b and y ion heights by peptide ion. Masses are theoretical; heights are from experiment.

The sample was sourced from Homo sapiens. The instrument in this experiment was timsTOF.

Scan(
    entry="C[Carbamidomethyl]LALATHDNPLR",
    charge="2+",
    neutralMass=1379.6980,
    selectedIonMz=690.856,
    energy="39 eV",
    peak_mz=np.array([1220.67, 1107.59, 1036.55, 996.46, 923.47, 882.41, 852.43, 751.38, 630.33, 614.33, 529.28, 499.30, 458.24, 385.26, 345.16, 274.12]),
    h=np.array([16, 48, 26, 17, 43, 7, 57, 72, 4, 37, 16, 100, 16, 14, 65, 29]),
    ann=["y11", "y10", "y9", "b9", "y8", "b8", "y7", "y6", "b6", "y5", "b5", "y4", "b4", "y3", "b3", "b2"]
)

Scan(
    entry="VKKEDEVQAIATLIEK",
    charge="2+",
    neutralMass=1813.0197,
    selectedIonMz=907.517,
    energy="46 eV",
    peak_mz=np.array([1214.70, 1211.66, 1027.54, 986.59, 956.50, 858.53, 828.45, 787.49, 674.41, 603.37, 600.34, 502.32, 485.31]),
    h=np.array([34, 55, 30, 54, 64, 55, 100, 63, 68, 56, 72, 58, 85]),
    ann=["y11", "b11", "b9", "y9", "b8", "y8", "b7", "y7", "y6", "y5", "b5", "y4", "b4"]
)

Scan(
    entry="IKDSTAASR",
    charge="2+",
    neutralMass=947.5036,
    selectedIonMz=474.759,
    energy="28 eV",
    peak_mz=np.array([835.43, 707.33, 616.33, 592.30, 505.27, 404.23, 357.21]),
    h=np.array([29, 100, 17, 41, 53, 30, 31]),
    ann=["y8", "y7", "b6", "y6", "y5", "y4", "b3"]
)

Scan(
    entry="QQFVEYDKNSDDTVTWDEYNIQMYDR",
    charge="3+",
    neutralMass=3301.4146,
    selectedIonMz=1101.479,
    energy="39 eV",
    peak_mz=np.array([1633.70, 1346.57, 1296.06, 1231.54, 1182.50, 1102.50, 1038.49, 1036.45, 974.92, 939.44, 910.39, 835.37, 825.39, 817.35, 785.84, 766.83, 712.31, 632.30, 584.25, 503.26, 453.21]),
    h=np.array([46, 64, 86, 11, 68, 100, 94, 56, 81, 45, 45, 60, 37, 82, 65, 64, 45, 71, 38, 65, 85]),
    ann=["y12", "y10", "b21++", "y9", "b19++", "y8", "b8", "b17++", "y15++", "y7", "b7", "b14++", "y6", "y12++", "b13++", "y11++", "y5", "b5", "y4", "b4", "y3"]
)

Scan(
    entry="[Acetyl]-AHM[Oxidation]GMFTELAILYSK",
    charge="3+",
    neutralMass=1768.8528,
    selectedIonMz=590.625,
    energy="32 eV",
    peak_mz=np.array([936.54, 807.50, 694.41, 623.38, 519.30, 510.29, 397.21, 234.14]),
    h=np.array([47, 52, 50, 47, 54, 100, 55, 90]),
    ann=["y8", "y7", "y6", "y5", "y9++", "y4", "y3", "y2"]
)